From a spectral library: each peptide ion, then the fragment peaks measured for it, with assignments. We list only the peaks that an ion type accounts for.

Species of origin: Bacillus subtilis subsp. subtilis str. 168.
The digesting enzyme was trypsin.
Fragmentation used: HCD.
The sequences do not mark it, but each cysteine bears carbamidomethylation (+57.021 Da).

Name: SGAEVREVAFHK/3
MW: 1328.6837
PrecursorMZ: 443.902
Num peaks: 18
102.055 14 imm. E
110.071 100 imm. H
112.087 7 imm. R-NH3
117.066 29 a2
120.081 24 imm. F
129.102 52 y1-H2O
130.086 14 y1-NH3
145.060 39 b2
147.112 20 y1
216.097 8 b3
266.160 11 y2-H2O
284.170 19 y2
431.236 6 y3
493.284 14 y8 2+
557.798 11 y9 2+
593.324 10 y10 2+
613.323 6 y11-NH3 2+
621.832 16 y11 2+
Conf.: 99%

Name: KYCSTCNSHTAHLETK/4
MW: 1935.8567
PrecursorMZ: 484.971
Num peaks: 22
102.055 4 imm. E
110.071 56 imm. H
116.071 58 y2-NH3 2+
129.102 100 y1-H2O
130.086 17 y1-NH3
133.043 25 imm. C(cam)
136.075 69 imm. Y
147.112 13 y1
225.097 7 internal SH
230.149 5 y2-H2O
248.161 29 y2
310.149 5 internal HTA
341.183 4 y6-NH3 2+
349.116 4 internal CST
359.192 13 y3-H2O
360.181 4 y3-NH3
377.200 6 y3
452.199 5 b3
490.285 4 y4
539.229 6 b4
698.380 5 y6
799.424 7 y7
Conf.: 99%